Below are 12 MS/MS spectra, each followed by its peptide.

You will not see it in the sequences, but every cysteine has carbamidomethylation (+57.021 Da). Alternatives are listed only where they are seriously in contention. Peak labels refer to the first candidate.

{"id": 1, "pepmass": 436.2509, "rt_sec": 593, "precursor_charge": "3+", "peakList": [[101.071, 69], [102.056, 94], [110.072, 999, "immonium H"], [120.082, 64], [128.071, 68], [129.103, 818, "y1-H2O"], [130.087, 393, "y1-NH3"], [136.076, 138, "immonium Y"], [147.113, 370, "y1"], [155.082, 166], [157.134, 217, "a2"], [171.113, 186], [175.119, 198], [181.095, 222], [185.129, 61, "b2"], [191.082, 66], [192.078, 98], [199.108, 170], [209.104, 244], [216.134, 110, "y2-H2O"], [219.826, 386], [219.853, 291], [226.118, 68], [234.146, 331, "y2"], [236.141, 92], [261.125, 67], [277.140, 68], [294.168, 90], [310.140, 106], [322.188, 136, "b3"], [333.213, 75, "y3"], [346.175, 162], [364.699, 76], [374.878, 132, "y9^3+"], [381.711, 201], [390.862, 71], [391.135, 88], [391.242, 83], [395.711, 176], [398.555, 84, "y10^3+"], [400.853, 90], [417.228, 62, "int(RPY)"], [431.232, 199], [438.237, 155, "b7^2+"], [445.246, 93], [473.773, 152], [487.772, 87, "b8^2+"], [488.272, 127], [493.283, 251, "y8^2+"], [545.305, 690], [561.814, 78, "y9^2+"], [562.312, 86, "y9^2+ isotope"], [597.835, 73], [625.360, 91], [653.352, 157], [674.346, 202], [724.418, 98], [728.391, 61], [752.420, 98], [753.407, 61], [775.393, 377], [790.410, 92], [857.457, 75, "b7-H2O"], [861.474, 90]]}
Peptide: LAHHRPYVVSK [0.99]
Source protein: Coatomer subunit gamma (PF3D7_1145100, Q8IHR6) | Order not fixed by the main ion series: H4-Y7

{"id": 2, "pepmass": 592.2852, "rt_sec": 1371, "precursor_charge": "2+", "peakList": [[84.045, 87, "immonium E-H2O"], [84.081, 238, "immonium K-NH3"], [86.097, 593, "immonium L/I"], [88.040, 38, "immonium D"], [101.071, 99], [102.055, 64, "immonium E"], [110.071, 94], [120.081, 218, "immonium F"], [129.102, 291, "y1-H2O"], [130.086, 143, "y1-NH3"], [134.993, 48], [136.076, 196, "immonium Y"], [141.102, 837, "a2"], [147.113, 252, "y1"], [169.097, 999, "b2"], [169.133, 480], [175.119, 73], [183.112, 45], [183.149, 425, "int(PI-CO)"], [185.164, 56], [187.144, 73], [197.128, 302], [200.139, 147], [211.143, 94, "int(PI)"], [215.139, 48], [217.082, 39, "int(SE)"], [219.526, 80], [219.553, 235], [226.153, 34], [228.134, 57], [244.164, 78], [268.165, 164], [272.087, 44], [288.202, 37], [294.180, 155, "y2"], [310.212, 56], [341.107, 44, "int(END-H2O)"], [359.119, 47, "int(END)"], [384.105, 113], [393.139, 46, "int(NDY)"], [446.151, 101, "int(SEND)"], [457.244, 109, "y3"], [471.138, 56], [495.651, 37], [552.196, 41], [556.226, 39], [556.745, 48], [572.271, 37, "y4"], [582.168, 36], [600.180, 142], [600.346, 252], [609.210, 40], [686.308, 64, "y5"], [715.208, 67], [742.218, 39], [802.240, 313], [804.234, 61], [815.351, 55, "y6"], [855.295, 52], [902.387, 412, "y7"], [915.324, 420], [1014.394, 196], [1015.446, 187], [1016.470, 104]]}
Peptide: APISENDYFK [0.99]
Source protein: Zinc finger protein, putative (PF3D7_0906600, Q8I383) | Order not fixed by the main ion series: A1-P2

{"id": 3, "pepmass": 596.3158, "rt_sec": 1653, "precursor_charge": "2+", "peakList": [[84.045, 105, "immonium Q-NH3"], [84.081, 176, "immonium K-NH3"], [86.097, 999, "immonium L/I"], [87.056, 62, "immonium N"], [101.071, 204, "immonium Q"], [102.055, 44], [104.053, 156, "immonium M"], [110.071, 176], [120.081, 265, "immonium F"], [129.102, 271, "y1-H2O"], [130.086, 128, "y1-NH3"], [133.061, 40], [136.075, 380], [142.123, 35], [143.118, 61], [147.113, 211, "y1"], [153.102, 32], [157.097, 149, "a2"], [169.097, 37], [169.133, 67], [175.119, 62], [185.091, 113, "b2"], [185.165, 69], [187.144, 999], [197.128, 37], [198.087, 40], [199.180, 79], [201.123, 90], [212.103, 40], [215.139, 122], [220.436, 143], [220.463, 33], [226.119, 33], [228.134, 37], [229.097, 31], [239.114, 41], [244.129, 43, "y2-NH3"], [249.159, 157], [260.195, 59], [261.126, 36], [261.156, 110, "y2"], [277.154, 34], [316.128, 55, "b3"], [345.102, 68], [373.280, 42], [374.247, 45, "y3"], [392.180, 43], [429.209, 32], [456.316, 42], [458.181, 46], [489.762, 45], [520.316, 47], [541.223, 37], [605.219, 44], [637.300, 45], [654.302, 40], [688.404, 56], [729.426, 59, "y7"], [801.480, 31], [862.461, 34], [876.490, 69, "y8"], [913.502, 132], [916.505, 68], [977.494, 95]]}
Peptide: SPMFGQGILNK [0.99]
Source protein: Nucleoporin NUP313, putative (PF3D7_1446500, Q8IL08) | Order not fixed by the main ion series: S1-P2, G5-I8

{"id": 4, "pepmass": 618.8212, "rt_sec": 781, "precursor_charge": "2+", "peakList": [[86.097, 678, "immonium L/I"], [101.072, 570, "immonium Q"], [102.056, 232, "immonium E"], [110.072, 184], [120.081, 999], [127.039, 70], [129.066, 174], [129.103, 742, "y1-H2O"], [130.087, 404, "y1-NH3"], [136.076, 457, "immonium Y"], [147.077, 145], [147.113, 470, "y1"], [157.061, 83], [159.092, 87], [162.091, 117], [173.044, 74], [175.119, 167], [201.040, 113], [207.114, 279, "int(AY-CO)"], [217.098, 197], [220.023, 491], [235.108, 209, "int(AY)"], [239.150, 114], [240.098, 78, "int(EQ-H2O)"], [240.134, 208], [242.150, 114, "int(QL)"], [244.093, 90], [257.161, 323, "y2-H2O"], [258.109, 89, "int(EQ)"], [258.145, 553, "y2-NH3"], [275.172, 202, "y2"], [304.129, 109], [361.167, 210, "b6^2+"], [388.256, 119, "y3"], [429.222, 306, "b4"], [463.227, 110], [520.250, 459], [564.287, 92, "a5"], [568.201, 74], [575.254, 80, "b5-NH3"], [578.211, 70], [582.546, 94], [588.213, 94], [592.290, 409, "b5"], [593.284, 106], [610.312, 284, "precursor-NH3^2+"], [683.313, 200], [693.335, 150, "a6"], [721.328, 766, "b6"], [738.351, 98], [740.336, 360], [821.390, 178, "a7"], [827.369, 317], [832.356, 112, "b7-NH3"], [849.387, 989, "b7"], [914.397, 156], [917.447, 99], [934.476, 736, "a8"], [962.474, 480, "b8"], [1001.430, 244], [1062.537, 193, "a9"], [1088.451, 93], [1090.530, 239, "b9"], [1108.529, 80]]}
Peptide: RSNAYEQLQK [0.99]
Source protein: Tetratricopeptide repeat protein, putative (PF3D7_1241900, Q8I510) | Order not fixed by the main ion series: R1-A4

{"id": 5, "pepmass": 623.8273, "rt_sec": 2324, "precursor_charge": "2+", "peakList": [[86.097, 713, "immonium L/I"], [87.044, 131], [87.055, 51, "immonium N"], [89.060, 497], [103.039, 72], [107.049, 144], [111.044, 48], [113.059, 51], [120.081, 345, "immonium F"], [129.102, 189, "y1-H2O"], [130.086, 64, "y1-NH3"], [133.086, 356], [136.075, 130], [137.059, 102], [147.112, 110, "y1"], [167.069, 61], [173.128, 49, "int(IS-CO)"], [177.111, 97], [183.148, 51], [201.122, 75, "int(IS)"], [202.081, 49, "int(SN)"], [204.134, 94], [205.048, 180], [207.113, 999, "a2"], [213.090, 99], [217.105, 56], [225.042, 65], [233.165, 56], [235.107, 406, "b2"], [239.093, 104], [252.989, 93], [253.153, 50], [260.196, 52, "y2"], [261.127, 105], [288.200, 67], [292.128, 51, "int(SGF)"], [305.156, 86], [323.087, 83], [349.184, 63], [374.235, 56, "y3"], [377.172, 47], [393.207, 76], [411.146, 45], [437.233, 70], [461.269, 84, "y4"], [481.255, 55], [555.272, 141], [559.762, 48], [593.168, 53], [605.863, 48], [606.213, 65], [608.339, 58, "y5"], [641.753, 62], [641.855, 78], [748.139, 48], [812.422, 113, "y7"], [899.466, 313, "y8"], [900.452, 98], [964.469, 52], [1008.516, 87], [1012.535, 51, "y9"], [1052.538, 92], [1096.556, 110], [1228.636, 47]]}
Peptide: SFISGFFSNIK [0.99]
Source protein: Protein transport protein SEC16, putative (PF3D7_1119900, Q8IIG8) | Order not fixed by the main ion series: S1-F2, G5-F6

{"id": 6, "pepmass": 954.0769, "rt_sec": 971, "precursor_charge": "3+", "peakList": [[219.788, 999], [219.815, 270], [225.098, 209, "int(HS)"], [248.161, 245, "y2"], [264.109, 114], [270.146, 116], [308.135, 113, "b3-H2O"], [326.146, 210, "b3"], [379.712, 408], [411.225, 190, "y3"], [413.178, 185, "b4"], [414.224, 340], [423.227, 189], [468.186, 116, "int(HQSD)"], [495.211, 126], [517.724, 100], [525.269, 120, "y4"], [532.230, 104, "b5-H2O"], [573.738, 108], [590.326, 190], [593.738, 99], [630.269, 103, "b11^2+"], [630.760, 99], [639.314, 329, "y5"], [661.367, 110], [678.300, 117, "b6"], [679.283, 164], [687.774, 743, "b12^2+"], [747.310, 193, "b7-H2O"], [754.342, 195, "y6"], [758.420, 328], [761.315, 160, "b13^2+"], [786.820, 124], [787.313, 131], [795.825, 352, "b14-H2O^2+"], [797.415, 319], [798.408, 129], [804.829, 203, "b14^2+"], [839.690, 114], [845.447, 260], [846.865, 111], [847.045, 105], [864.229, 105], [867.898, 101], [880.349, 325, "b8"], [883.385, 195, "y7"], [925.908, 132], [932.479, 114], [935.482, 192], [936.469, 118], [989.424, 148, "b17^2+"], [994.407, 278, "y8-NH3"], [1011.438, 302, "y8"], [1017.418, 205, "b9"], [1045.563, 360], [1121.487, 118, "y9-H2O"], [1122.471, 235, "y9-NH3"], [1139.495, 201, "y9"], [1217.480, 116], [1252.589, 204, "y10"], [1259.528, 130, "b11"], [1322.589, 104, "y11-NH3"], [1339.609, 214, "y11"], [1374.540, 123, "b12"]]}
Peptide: STHSHQSDHQNDFSLQQEDNNYTK [0.99]
Source protein: acetate--CoA ligase (PF3D7_0627800, C6KTB4) | Order not fixed by the main ion series: S1-H3, H5-Q6, S7-D8, Q10-N11, T23-K24

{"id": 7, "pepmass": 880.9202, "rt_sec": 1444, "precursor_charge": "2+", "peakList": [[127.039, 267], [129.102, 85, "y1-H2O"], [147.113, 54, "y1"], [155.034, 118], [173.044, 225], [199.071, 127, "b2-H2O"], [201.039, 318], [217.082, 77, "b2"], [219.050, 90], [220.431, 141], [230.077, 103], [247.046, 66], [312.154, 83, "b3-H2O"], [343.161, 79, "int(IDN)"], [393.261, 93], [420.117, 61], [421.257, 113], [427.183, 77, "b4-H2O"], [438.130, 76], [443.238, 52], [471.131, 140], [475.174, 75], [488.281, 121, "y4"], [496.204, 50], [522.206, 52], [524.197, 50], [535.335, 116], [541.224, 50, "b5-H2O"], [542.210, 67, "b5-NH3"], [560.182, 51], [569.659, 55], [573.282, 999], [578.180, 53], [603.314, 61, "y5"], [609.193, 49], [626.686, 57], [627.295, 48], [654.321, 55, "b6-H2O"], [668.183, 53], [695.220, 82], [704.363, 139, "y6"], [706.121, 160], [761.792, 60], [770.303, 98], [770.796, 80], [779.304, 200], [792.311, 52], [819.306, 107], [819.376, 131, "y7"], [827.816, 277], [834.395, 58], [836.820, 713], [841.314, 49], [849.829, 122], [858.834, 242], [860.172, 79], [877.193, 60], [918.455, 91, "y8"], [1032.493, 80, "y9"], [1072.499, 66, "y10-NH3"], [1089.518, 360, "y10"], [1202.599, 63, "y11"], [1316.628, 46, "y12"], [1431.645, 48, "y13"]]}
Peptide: ESIDNLGNVDTDNNIK [0.99]
Source protein: histone acetyltransferase (PF3D7_0823300, Q8IB67) | Order not fixed by the main ion series: E1-S2, N13-I15

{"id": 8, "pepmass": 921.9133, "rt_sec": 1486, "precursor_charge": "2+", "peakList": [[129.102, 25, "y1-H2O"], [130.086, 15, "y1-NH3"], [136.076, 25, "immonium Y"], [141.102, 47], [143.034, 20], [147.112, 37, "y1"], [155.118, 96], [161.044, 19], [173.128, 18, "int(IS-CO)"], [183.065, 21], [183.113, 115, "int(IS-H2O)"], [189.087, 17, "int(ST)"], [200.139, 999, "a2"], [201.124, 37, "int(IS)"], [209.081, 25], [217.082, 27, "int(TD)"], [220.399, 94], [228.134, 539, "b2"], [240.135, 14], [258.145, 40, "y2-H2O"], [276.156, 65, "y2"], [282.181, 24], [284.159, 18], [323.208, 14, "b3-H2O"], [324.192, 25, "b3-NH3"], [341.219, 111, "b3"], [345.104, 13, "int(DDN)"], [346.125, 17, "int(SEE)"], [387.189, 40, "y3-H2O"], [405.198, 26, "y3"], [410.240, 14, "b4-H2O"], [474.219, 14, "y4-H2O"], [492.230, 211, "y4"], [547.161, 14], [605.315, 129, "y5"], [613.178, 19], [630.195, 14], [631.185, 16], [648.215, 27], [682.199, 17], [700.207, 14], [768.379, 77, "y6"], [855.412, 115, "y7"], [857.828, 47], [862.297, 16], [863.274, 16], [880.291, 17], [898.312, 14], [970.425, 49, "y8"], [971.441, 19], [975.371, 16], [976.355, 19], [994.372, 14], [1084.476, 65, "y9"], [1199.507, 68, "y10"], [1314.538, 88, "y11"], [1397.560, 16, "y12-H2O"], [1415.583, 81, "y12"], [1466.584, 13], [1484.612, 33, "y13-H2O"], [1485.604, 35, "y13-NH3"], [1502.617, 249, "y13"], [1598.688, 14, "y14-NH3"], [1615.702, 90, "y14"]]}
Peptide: NIISTDDNDSYLSEEK [0.99]
Source protein: SAP domain-containing protein, putative (PF3D7_0912500, C0H535) | Order not fixed by the main ion series: N1-I2

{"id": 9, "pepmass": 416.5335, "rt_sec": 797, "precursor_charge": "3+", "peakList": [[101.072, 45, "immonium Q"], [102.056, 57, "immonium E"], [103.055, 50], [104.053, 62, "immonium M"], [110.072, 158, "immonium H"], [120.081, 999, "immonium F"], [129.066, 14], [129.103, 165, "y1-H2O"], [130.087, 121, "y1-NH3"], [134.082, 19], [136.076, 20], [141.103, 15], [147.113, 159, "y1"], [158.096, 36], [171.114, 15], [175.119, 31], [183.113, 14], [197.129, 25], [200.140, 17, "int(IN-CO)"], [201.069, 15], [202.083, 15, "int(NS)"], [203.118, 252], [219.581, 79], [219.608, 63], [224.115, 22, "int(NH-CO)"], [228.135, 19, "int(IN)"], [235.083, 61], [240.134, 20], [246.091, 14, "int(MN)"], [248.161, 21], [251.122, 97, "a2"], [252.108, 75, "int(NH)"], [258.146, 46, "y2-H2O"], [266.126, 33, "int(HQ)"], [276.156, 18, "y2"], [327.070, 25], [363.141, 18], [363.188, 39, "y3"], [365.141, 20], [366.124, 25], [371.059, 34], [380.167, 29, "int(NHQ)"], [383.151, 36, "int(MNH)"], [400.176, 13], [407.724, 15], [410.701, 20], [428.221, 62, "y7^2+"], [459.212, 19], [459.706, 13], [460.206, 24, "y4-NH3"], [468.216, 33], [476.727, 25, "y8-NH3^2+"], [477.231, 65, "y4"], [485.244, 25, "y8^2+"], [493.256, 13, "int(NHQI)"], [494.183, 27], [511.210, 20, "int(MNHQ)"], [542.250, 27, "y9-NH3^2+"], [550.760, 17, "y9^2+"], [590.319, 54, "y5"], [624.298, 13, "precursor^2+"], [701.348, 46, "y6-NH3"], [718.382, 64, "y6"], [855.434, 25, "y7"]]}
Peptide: FMNHQINSEK [0.99]
Source protein: Parasite-infected erythrocyte surface protein (PF3D7_0103900, Q8I2A1) | Order not fixed by the main ion series: none

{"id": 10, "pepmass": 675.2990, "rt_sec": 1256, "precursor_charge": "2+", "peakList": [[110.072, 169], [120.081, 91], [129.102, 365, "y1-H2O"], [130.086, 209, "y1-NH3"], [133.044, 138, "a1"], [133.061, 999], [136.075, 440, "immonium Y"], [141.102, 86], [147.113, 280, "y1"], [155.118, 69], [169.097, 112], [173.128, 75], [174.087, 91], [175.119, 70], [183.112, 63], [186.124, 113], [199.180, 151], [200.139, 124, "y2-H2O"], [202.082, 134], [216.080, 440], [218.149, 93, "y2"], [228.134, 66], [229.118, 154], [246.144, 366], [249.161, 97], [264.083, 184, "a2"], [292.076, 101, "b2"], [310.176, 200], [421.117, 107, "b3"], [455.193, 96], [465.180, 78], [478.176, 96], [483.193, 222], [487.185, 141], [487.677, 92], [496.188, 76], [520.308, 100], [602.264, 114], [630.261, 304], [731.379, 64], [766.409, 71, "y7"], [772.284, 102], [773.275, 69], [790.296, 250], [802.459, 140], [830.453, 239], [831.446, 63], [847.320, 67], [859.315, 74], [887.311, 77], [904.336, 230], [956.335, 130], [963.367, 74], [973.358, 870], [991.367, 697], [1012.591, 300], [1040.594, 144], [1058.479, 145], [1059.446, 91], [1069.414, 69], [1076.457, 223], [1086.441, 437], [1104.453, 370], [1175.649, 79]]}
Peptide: CMEYVNTAYAK [0.90]
Source protein: Zinc finger protein, putative (PF3D7_1008100, Q8IJW2) | Order not fixed by the main ion series: C1-M2, V5-Y9

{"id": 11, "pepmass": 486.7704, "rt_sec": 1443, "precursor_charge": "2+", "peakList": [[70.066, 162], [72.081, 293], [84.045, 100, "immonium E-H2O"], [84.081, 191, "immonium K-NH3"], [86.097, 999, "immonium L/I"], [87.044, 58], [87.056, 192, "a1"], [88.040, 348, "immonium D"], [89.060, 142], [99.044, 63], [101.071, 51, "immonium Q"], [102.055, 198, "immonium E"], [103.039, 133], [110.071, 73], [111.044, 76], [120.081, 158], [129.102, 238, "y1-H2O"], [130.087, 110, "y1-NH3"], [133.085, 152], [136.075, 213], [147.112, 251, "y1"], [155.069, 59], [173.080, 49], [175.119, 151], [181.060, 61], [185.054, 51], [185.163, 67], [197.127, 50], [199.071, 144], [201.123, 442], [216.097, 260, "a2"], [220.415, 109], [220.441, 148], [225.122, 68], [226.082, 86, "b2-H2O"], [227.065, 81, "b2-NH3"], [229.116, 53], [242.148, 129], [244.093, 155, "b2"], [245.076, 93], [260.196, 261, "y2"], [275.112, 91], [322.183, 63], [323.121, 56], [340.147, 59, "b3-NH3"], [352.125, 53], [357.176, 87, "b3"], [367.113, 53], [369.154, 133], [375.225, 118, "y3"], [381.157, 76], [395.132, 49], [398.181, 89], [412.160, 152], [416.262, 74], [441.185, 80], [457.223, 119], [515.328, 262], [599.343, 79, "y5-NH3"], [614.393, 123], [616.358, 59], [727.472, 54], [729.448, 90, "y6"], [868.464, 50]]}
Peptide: NELQIDLK [0.98]
Source protein: Cullin-1, putative (PF3D7_0811000, Q8IAU5) | Order not fixed by the main ion series: N1-E2, Q4-I5

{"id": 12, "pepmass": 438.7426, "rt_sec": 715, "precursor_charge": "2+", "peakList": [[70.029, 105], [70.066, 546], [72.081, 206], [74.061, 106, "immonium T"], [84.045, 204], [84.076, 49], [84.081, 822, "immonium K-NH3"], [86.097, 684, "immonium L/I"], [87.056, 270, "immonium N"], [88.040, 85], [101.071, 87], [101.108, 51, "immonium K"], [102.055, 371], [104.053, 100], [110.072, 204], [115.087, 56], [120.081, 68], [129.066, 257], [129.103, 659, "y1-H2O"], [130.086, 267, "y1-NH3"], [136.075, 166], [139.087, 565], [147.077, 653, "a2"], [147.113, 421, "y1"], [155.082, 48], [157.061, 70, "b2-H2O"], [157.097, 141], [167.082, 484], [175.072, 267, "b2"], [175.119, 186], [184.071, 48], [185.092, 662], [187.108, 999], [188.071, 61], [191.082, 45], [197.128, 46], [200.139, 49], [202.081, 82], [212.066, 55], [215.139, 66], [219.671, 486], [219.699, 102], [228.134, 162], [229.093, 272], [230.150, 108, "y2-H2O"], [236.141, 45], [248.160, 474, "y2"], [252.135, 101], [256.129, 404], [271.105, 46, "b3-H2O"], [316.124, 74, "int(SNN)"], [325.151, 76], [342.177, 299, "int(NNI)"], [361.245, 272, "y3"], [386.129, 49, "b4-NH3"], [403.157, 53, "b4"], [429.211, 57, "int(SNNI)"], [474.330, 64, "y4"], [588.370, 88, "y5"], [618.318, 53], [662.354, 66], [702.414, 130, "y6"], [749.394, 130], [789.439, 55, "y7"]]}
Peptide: SSNNIITK [0.99]
Order not fixed by the main ion series: none

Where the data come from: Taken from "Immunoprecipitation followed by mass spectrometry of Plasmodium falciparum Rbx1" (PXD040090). Organism(s): Plasmodium falciparum 3D7. Interaction partners of the Plasmodium falciparum RING-box protein Rbx1 were identified by Myc-Trap immunoprecipitation from parasites episomally expressing myc-tagged PfRbx1. Wild type D10 parasites processed the same way served as the control, with three experiments each. Sample details: genotype: episomal PfRbx1-myc expression; treatment: Myc-Trap immunoprecipitation; extract: anti-Myc immunoprecipitate eluate. The peptides come from proteins digested with trypsin. How were the spectra acquired? On Q Exactive HF, using HCD.